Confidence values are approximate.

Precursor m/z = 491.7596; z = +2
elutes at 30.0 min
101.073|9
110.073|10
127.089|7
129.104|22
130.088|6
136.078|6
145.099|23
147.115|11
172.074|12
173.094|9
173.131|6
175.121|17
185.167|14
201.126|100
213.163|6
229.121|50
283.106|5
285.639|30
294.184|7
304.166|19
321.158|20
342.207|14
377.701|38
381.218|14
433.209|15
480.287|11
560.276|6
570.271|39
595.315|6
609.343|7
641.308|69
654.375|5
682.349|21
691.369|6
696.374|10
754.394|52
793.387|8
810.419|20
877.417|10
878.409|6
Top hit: DILAHEER
Confidence in the match: secure
Chemical formula: C41H67N13O15
Calculated monoisotopic mass: 981.4880 Da
Precursor mass error: +17.0 ppm
Intensity explained: 63%
Backbone bonds with an ion: 6 of 7
Observed mass: 981.505 Da
Peaks accounted for: {"imm(H)": 110.073, "y1": 175.121, "a2": 201.126, "b2": 229.121, "y4++": 285.639, "y2": 304.166, "y5++": 321.158, "b3": 342.207, "y6++": 377.701, "y3": 433.209, "y4": 570.271, "y5": 641.308, "y6": 754.394}

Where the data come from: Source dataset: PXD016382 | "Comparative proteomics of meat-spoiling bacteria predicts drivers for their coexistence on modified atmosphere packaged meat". Five meat-spoiling bacteria (Brochothrix thermosphacta and four lactic acid bacteria of the genera Carnobacterium and Leuconostoc) were grown in a meat simulation medium under constant aeration with air, 100% N2, 30% CO2/70% O2 or 30% CO2/70% N2. The study asks how oxygen and carbon dioxide reshape each species' proteome, using label-free quantitative proteomics of exponential-phase cells from triplicate cultures. The sample: material: bacterial cells; medium: meat simulation medium; time: exponential growth phase. For digestion, trypsin was used. MS instrument: Q Exactive HF-X | fragmentation: HCD.